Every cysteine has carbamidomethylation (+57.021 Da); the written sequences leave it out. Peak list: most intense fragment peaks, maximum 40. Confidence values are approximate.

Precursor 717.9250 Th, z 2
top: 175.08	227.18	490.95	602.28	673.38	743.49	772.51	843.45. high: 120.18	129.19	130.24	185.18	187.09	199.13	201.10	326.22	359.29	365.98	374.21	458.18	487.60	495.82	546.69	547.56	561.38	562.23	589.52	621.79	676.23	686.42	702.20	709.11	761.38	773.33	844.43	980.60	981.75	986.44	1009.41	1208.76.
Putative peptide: ILVEHAVASGAVLR
Conf.: 0.99
Also possible: -
Precursor mass error: -0.0 ppm | Bonds covered: 9 of 13 | Order not shown by the fragments: S9-G10, A11-L13
Ion assignments: {"843.45": "y9+", "175.08": "y1+", "490.95": "y10++", "673.38": "y7+", "227.18": "b2+", "772.51": "y8+", "602.28": "y6+", "844.43": "y9+ M+1", "980.60": "y10+", "199.13": "a2+", "326.22": "b3+", "709.11": "prec-H2O++", "773.33": "y8+ M+1", "1208.76": "y12+", "458.18": "y4+", "981.75": "y10+ M+1"}

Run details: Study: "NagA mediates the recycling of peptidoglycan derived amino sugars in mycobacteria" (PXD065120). Sample: Mycolicibacterium smegmatis. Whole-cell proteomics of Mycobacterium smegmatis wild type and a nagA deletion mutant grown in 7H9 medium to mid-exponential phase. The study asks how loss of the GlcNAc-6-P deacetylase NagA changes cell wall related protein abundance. Conditions of this sample: material: whole cells; medium: Middlebrook 7H9; time: mid-exponential phase (OD600 0.8); genotype: wild type. The protease here was trypsin. Data acquired on Orbitrap Fusion. Low-resolution MS/MS; allow 0.5 m/z on fragment masses.